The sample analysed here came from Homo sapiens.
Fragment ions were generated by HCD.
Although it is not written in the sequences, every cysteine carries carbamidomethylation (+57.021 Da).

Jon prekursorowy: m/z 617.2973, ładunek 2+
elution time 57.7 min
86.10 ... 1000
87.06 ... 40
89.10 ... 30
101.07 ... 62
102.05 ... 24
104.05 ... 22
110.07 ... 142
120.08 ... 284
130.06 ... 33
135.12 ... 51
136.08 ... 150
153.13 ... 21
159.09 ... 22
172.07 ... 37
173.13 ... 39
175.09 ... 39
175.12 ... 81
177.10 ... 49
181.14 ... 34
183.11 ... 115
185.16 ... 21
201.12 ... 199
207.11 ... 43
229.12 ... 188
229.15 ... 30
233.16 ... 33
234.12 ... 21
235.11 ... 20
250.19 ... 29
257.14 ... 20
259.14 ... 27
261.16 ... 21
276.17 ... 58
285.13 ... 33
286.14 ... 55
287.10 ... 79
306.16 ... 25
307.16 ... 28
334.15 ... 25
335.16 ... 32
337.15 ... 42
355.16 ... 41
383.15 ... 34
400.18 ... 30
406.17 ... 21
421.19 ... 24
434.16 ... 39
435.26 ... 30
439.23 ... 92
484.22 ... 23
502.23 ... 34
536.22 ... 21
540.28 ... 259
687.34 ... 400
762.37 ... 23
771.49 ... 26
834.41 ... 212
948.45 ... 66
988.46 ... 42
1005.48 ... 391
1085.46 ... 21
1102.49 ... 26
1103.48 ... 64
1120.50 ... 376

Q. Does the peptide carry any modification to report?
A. None.

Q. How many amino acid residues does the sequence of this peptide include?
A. It contains 10 residues.

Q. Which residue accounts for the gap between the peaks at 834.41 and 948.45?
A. A gap of 114.04 fits asparagine (N), residue mass 114.04.

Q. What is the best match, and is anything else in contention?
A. IDGNFFTYTR (99%)

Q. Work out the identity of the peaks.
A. 86.10 (imm L/I), 87.06 (imm N), 120.08 (imm F), 136.08 (imm Y), 172.07 (GN internal), 175.12 (y1), 201.12 (a2), 229.12 (b2), 259.14 (y2-NH3), 276.17 (y2), 286.14 (b3), 287.10 (DGN internal), 383.15 (b4-NH3), 400.18 (b4), 434.16 (DGNF internal), 439.23 (y3), 540.28 (y4), 687.34 (y5), 834.41 (y6), 948.45 (y7), 988.46 (y8-NH3), 1005.48 (y8), 1102.49 (y9-H2O), 1103.48 (y9-NH3), 1120.50 (y9)

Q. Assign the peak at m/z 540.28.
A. That peak, m/z 540.28, is y4: the last 4 residues (TYTR), charge 1+.

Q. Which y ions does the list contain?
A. y1, y2, y3, y4, y5, y6, y7, y8 and y9.

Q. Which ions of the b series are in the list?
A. b2, b3 and b4.